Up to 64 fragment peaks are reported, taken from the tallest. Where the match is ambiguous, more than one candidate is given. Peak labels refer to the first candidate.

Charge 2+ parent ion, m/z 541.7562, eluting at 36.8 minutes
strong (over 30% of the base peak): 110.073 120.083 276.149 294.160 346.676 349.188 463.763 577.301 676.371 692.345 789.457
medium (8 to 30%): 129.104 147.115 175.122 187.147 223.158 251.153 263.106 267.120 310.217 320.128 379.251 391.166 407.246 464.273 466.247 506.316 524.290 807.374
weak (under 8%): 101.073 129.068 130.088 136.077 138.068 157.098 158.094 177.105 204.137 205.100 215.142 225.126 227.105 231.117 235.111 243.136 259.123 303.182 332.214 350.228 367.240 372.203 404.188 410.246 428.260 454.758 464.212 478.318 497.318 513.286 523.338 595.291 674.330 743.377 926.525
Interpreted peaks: 101.073 a2; 120.083 immonium F; 129.068 b2; 136.077 immonium Y; 158.094 y1-17; 175.122 y1; 303.182 y3; 320.128 int GFD; 346.676 y6^2; 391.166 b4; 404.188 y7^2; 466.247 y4; 595.291 y5; 674.330 y6-18; 692.345 y6; 807.374 y7
Shortlist:
* AGFDPEYGAR (high, 99%)
Modified residues: none; Theoretical neutral mass: 1081.4829 Da; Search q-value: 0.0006; Precursor neutral mass: 1081.498 Da

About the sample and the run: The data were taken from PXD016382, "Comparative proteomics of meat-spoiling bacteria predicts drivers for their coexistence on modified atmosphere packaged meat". Recorded for this sample: material: bacterial cells; medium: meat simulation medium; time: exponential growth phase. Cleaved with trypsin. Fragment spectra were generated by HCD and measured on Q Exactive HF-X.